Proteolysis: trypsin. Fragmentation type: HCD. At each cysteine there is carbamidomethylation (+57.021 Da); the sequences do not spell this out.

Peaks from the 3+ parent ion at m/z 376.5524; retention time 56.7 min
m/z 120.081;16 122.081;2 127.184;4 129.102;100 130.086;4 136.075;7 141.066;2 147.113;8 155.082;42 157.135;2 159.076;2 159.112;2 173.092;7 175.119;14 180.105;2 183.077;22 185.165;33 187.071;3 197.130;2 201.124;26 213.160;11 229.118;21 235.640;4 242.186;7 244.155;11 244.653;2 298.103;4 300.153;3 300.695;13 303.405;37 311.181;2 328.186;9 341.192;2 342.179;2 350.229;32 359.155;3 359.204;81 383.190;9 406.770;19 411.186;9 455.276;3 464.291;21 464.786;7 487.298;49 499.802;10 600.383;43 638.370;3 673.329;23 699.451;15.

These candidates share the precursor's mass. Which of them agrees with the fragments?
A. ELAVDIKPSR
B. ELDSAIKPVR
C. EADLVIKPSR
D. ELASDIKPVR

C, i.e. EADLVIKPSR.

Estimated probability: 99%
Peak labels: 159.076 (internal AD-CO), 173.092 (a2), 175.119 (y1), 180.105 (y3(2+)), 183.077 (b2-H2O), 185.165 (internal LV-CO), 187.071 (internal AD), 201.124 (internal DL-CO), 213.160 (internal LV), 229.118 (internal DL), 235.640 (y4-NH3(2+)), 242.186 (internal IK), 244.155 (y4(2+)), 298.103 (b3-H2O), 300.153 (internal ADL), 300.695 (y5(2+)), 328.186 (internal DLV), 341.192 (y3-H2O), 342.179 (y3-NH3), 350.229 (y6(2+)), 359.204 (y3), 406.770 (y7(2+)), 411.186 (b4-H2O), 455.276 (y8-H2O(2+)), 487.298 (y4), 499.802 (y9(2+)), 600.383 (y5), 699.451 (y6)